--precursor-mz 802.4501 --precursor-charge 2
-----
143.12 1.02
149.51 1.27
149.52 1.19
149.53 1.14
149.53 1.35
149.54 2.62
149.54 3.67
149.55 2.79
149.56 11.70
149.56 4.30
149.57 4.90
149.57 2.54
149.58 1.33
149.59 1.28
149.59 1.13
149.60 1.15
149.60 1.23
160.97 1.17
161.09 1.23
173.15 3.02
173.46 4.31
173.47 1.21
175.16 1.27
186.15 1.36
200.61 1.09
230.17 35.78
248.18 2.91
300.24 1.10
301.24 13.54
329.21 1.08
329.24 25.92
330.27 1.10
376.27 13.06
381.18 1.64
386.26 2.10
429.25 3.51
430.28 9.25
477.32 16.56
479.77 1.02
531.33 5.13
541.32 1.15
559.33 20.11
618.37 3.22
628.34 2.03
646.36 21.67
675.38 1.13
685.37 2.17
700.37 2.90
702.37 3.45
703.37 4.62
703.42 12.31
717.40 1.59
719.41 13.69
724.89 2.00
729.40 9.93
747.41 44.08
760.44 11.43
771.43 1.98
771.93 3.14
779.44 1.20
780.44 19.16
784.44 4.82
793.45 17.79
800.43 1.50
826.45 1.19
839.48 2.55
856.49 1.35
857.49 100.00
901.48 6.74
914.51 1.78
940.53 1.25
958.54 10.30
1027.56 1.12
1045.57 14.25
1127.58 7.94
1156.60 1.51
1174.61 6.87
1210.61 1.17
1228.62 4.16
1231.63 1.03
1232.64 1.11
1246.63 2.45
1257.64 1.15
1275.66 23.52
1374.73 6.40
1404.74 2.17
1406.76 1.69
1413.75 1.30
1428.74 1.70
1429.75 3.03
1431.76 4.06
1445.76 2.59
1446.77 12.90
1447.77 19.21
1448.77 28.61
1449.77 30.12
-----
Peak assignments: {"376.27": "y1", "477.32": "y2", "703.42": "y4", "760.44": "y5", "857.49": "y6", "429.25": "y6^2+", "958.54": "y7", "479.77": "y7^2+", "1045.57": "y8", "1174.61": "y9", "1275.66": "y10", "329.24": "b1", "430.28": "b2", "559.33": "b3", "646.36": "b4", "747.41": "b5", "901.48": "b7", "1127.58": "b9", "1228.62": "b10", "839.48": "y6-H2O", "940.53": "y7-H2O", "1027.56": "y8-H2O", "1156.60": "y9-H2O", "1257.64": "y10-H2O", "541.32": "b3-H2O", "628.34": "b4-H2O", "729.40": "b5-H2O", "826.45": "b6-H2O", "1210.61": "b10-H2O", "301.24": "a1", "531.33": "a3", "618.37": "a4", "719.41": "a5", "793.45": "parent-H2O^2+", "381.18": "internal-PGPE", "230.17": "cleaved tag"}
Best match: [TMT6plex]-VTESTPGPETK[TMT6plex]
Chance of being right: 99%
Modified residues: a TMT 6/10/11-plex tag on the N-terminus and a TMT 6/10/11-plex tag on K11
Error: -0.9 ppm
Bonds covered: 9 of 10
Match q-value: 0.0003
Protein match: Altered inheritance of mitochondria protein 21 (CTHT_0042770, G0SAM1)
Organism: Chaetomium thermophilum
Neutral mass: 1602.886 Da

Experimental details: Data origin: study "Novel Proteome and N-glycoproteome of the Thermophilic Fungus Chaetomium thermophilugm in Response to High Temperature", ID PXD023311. The origin of the sample is Thermochaetoides thermophila. Experimental condition: strain: CGMCC 3.17990; material: mycelium; medium: CCM medium; time: 3 days growth; temperature: 30, 50 and 55 °C mixed in one TMT set; fraction: 8. The proteins were cleaved with trypsin. Fragment spectra were generated by HCD and measured on Q Exactive Plus.